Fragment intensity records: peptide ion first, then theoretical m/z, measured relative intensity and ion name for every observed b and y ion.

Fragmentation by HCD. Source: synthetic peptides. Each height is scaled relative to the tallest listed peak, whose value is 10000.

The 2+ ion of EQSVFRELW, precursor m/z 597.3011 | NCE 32
205.10:3301 = y1|258.11:1100 = b2|
318.18:700 = y2|345.14:300 = b3|
603.32:1700 = y4|750.39:7500 = y5|
849.46:2200 = y6|876.42:900 = b7|
936.49:10000 = y7|989.51:1200 = b8

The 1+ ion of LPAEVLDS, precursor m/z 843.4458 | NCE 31
211.14:2200 = b2|221.08:400 = y2|
282.18:2300 = b3|334.16:500 = y3|
411.22:10000 = b4|510.29:7402 = b5|
623.38:1100 = b6|730.36:1200 = y7|
738.40:2100 = b7

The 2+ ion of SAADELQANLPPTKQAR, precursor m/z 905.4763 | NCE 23
175.12:400 = y1|374.21:700 = y3|
587.27:500 = b6|700.41:600 = y6|
715.33:600 = b7|733.41:1600 = y13^2+|
786.36:500 = b8|797.46:10000 = y7|
826.44:500 = y15^2+|900.41:700 = b9|
910.55:1200 = y8|1013.49:4099 = b10|
1024.59:1500 = y9|1095.63:2100 = y10|
1223.69:700 = y11